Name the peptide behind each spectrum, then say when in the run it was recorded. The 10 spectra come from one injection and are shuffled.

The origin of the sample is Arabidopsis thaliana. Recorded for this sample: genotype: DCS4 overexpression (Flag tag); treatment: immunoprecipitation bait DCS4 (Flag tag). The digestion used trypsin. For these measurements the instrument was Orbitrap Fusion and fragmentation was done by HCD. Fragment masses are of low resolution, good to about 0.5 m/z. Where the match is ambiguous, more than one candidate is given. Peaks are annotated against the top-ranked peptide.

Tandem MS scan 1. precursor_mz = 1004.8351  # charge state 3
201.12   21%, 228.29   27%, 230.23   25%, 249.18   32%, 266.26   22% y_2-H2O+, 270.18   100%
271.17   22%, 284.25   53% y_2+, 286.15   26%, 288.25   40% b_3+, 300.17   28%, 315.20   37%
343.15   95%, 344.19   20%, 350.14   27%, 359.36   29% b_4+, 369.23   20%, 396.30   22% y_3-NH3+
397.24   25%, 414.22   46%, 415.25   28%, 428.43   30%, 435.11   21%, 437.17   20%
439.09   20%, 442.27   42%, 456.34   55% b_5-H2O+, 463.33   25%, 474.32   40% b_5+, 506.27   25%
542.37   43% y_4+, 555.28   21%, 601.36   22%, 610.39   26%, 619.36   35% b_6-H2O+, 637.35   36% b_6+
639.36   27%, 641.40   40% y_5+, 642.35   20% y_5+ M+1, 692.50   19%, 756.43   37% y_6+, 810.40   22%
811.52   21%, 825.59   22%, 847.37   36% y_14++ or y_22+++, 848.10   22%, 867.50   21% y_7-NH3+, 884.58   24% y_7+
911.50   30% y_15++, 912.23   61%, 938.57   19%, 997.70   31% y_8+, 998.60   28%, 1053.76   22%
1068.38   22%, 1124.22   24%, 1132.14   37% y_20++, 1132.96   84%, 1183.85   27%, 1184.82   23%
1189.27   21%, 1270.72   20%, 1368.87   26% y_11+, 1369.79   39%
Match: SSIADYIGGDLVKPDIGQWLQDVEEHK
Conf.: 0.99
Retention time: 74.6 min

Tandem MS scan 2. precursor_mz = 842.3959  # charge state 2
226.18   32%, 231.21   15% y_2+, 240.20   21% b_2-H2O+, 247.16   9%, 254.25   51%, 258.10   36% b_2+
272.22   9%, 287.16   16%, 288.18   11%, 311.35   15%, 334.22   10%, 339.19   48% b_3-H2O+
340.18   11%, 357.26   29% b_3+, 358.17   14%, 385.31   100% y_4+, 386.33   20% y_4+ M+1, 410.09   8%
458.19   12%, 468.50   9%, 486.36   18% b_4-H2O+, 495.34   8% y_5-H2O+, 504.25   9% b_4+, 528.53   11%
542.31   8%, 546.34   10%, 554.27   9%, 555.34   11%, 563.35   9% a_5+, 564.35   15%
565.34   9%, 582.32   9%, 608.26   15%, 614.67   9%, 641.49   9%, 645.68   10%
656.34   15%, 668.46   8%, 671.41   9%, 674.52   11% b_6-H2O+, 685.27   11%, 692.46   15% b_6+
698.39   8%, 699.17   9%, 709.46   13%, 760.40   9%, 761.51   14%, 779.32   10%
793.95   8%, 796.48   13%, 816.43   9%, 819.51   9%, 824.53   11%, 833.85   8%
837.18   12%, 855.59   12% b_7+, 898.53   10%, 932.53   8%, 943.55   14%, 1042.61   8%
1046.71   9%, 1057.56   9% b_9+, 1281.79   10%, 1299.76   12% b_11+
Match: EQVFSTYSDNQPGVL
Conf.: 0.99
Retention time: 58.2 min

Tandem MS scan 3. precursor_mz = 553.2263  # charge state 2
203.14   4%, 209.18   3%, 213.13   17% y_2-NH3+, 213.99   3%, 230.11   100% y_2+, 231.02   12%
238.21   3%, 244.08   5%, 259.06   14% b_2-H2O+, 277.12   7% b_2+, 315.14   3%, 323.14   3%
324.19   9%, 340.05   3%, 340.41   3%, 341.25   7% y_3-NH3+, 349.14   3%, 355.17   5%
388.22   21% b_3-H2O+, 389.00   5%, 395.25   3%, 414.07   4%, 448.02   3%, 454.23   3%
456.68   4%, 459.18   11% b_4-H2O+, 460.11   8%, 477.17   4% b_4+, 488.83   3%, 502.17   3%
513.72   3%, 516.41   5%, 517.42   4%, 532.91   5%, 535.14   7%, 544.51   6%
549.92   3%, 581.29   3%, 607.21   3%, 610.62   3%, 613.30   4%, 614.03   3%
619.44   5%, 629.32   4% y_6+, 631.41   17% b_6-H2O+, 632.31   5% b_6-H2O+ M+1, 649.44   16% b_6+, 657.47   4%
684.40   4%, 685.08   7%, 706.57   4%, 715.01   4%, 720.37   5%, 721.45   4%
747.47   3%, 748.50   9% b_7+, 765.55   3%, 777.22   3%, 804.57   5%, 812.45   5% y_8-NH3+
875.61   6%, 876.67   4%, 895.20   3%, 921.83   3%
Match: EM(ox)EAGDVQPN
Conf.: 0.99
Retention time: 24.3 min

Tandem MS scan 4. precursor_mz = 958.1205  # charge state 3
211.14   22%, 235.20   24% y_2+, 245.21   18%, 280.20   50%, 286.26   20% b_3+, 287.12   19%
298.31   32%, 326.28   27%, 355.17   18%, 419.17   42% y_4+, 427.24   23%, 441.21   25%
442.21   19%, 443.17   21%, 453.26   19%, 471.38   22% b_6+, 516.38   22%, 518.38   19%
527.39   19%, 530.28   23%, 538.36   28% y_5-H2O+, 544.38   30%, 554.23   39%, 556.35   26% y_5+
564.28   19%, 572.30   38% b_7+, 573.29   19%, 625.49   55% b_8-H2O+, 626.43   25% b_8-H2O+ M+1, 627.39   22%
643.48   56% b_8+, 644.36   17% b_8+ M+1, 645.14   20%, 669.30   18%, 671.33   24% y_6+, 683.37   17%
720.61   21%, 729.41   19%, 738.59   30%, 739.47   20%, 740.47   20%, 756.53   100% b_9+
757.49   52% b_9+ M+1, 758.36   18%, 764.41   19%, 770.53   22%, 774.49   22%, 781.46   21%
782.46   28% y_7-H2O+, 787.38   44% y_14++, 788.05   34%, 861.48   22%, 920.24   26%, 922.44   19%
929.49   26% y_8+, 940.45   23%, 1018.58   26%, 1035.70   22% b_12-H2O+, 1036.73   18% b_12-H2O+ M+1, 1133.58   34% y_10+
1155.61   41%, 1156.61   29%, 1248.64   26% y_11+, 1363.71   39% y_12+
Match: AITGGATALPLSFVPIDDGFEEDHPSTD
Conf.: 0.99
Retention time: 74.7 min

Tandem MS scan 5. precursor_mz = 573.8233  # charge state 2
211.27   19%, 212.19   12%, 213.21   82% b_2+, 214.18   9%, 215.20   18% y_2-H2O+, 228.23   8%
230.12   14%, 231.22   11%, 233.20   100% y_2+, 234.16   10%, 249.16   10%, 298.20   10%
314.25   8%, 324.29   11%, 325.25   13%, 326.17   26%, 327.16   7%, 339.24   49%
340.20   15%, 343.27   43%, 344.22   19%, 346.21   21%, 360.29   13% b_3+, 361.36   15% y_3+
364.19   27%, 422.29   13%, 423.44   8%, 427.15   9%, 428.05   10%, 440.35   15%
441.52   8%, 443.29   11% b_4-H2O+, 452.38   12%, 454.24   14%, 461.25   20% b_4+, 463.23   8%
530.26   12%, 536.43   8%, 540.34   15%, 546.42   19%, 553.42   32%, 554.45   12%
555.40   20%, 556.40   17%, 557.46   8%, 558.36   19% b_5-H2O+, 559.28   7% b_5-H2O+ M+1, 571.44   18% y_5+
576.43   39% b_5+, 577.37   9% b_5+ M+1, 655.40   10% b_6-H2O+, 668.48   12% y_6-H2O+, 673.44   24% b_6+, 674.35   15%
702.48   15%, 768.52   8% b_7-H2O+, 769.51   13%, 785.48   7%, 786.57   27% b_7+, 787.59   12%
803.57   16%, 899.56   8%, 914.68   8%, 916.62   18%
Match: LVFTDPIQTL
Conf.: 0.99
Retention time: 71.6 min

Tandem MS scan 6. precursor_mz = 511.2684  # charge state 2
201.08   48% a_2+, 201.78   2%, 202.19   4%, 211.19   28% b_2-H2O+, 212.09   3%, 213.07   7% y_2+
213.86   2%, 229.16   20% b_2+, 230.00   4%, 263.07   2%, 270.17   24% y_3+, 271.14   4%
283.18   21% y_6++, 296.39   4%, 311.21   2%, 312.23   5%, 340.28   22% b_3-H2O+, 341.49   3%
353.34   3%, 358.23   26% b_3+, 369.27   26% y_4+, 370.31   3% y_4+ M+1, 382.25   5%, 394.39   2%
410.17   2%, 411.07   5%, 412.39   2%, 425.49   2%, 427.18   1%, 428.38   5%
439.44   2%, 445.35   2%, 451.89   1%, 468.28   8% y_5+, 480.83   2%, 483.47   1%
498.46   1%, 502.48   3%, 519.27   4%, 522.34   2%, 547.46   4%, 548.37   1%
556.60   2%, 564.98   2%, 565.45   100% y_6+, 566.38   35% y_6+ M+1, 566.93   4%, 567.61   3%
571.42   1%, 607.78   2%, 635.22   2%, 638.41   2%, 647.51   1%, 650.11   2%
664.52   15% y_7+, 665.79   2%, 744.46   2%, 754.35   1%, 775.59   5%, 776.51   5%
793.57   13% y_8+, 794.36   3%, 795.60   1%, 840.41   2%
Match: EVEVPVVGGH
Conf.: 0.99
Retention time: 42.5 min

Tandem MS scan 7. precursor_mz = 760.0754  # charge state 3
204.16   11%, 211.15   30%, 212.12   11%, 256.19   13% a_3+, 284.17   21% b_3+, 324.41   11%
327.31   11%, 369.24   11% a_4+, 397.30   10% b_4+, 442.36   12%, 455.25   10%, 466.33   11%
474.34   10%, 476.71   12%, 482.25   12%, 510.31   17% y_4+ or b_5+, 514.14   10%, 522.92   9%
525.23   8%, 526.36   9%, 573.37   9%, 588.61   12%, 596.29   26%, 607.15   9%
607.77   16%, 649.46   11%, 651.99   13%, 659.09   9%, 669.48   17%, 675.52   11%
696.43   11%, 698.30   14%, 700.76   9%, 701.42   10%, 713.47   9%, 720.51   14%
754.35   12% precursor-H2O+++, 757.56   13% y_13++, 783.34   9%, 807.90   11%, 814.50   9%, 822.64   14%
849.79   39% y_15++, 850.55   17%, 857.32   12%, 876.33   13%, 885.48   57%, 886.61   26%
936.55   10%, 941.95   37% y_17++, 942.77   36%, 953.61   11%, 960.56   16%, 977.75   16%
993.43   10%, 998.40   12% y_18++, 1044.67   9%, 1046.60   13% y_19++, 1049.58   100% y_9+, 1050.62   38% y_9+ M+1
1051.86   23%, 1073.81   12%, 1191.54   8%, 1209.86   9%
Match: ADPLLAALIDVHPPPTFESFK
Conf.: 0.99
Retention time: 75.7 min

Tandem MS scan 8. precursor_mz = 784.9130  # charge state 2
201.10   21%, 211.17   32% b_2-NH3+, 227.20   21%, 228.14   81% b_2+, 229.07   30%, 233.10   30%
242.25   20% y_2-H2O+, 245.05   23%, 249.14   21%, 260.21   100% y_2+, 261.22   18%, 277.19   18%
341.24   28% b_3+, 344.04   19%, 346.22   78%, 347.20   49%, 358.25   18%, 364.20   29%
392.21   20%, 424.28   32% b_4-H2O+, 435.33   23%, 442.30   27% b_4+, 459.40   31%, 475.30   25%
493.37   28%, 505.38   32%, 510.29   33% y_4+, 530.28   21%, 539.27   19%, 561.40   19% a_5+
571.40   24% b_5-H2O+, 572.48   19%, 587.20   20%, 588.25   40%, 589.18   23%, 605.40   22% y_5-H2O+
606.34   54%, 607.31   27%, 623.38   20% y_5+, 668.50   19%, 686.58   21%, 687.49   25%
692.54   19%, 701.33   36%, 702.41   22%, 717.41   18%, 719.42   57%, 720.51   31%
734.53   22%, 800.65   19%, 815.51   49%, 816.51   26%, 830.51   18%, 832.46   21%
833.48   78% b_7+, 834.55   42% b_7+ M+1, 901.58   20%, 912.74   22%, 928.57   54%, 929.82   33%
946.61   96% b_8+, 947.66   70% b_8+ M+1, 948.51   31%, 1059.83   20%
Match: VQLTFDEIIYSIQ
Conf.: 0.99
Retention time: 80.2 min

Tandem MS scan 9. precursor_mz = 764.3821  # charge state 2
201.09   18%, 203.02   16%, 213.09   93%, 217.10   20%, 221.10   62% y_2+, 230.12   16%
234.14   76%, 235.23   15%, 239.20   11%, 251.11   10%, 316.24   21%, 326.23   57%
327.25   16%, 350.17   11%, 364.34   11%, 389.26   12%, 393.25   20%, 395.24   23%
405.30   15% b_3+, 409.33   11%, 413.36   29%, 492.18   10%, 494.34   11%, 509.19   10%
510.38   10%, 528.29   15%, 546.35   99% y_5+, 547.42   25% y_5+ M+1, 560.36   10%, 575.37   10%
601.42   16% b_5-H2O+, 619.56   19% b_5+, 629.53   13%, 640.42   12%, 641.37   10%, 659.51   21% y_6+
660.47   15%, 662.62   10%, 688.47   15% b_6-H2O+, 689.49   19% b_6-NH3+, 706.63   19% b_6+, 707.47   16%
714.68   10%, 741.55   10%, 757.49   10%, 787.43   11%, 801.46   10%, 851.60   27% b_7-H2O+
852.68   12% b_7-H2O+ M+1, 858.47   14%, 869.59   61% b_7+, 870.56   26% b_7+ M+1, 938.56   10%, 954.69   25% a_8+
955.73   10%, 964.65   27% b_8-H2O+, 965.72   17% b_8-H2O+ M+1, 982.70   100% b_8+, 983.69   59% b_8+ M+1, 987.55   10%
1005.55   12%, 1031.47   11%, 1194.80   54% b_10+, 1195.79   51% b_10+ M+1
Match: KFETLSYLPDLSD
Conf.: 0.99
Retention time: 62.8 min

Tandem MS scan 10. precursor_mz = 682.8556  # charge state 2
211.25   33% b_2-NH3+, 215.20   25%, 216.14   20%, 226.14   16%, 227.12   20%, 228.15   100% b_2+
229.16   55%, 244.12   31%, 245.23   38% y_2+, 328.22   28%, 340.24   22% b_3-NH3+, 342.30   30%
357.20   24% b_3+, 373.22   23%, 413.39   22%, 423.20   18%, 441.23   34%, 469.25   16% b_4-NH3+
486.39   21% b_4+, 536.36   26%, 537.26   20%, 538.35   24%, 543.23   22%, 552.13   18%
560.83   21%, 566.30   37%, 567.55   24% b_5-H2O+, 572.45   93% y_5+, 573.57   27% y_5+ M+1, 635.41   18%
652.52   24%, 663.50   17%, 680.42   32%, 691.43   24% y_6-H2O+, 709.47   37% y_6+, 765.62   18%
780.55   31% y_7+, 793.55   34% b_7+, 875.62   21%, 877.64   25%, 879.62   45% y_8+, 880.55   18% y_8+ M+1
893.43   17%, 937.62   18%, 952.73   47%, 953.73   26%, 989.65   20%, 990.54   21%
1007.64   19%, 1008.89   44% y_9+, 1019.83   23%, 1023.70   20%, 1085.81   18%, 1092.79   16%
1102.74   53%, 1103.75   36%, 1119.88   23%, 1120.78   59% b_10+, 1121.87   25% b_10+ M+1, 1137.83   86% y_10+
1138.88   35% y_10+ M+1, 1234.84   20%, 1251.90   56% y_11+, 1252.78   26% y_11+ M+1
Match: INEEVAHPETLL
Conf.: 0.99
Retention time: 49.1 min